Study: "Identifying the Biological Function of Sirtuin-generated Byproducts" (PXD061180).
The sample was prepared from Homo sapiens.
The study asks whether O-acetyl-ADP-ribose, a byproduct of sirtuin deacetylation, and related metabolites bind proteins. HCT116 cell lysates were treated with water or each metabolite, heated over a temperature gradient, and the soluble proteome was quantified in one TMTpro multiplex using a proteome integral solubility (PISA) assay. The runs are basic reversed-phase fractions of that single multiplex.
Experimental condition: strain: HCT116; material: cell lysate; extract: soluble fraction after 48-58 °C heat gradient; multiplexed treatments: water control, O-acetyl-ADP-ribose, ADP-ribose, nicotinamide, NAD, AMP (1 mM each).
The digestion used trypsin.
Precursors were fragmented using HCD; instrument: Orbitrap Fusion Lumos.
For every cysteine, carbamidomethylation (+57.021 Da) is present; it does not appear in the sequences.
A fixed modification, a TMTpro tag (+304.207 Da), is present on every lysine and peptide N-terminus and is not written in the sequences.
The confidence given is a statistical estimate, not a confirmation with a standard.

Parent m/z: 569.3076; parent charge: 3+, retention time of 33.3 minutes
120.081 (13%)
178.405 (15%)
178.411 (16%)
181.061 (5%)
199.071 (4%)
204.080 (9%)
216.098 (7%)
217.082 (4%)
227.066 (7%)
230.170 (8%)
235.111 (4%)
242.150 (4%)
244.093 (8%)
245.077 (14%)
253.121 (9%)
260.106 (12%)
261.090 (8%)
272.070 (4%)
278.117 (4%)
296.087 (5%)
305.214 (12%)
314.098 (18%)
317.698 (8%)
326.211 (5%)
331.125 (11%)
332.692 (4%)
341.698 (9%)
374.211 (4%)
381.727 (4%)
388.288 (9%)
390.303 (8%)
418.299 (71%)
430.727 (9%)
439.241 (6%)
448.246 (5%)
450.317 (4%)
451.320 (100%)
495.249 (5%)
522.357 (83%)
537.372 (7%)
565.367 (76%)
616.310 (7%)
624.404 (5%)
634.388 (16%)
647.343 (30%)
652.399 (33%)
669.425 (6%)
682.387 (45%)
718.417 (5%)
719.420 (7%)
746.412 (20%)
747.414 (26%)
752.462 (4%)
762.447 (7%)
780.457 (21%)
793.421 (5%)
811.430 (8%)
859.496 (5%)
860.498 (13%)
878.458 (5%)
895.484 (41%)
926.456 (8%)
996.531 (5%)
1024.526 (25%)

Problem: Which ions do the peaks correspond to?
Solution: 451.320 (y1 +K), 522.357 (y2 +A), 682.387 (y3 +C), 341.698 (y3++), 811.430 (y4 +E), 926.456 (y5 +D), 418.299 (b1 +L), 565.367 (b2 +F), 652.399 (b3 +S), 780.457 (b4 +Q), 895.484 (b5 +D), 1024.526 (b6 +E), 793.421 (y4-H2O), 634.388 (b3-H2O), 762.447 (b4-H2O), 878.458 (b5-NH3), 390.303 (a1), 537.372 (a2), 624.404 (a3), 752.462 (a4), 996.531 (a6), 216.098 (SQ internal), 217.082 (DE-CO internal), 227.066 (DE-H2O internal), 244.093 (QD internal), 245.077 (DE internal), 331.125 (SQD internal), 120.081 (imm. F), 305.214 (intact tag)

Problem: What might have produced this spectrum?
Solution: LFSQDECAK
ID confidence: 0.99

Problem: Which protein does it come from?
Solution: RNA demethylase ALKBH5 (ALKBH5, Q6P6C2), residues 94 to 102.